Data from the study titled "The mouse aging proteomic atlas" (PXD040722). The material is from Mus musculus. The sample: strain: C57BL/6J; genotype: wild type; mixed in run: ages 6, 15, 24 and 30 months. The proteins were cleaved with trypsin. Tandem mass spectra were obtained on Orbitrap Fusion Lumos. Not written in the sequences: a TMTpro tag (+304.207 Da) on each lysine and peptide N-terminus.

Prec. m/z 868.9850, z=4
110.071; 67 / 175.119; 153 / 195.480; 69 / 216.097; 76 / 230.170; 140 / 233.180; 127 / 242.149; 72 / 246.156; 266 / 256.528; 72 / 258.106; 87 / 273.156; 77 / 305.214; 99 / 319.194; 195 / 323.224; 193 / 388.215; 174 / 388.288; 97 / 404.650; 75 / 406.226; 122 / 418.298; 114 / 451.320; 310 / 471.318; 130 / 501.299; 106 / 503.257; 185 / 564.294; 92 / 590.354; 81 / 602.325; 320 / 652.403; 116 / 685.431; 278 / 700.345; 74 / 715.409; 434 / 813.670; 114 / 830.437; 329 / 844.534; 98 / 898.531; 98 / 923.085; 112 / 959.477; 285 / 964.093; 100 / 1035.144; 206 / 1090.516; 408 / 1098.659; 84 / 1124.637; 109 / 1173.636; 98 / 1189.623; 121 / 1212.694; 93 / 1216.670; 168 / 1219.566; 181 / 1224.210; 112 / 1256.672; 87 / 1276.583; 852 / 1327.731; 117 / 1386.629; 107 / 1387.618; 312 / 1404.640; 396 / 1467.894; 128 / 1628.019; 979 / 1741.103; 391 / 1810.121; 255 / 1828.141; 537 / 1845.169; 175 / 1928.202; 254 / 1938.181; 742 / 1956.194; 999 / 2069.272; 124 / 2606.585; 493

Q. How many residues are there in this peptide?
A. The peptide is 22 residues long.

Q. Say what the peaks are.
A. 175.119 y1; 216.097 int. SQ; 242.149 int. QI; 246.156 y2; 258.106 int. QE; 305.214 intact tag; 471.318 b4(3+); 503.257 y4; 602.325 y5; 715.409 y6; 830.437 y7; 959.477 y8; 1035.144 b10(2+); 1090.516 y9; 1219.566 y10; 1276.583 y11; 1386.629 y12-H2O; 1387.618 y12-NH3; 1404.640 y12; 1628.019 b6; 1741.103 b7; 1810.121 b8-H2O; 1828.141 b8; 1928.202 a9; 1938.181 b9-H2O; 1956.194 b9; 2069.272 b10

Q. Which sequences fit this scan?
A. KKLETDISQIQGEMEDIVQEAR (0.99)

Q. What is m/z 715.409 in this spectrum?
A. m/z 715.409: y6, the last 6 residues (IVQEAR), charge 1+.

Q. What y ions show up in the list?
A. y1, y2, y4, y5, y6, y7, y8, y9, y10, y11 and y12.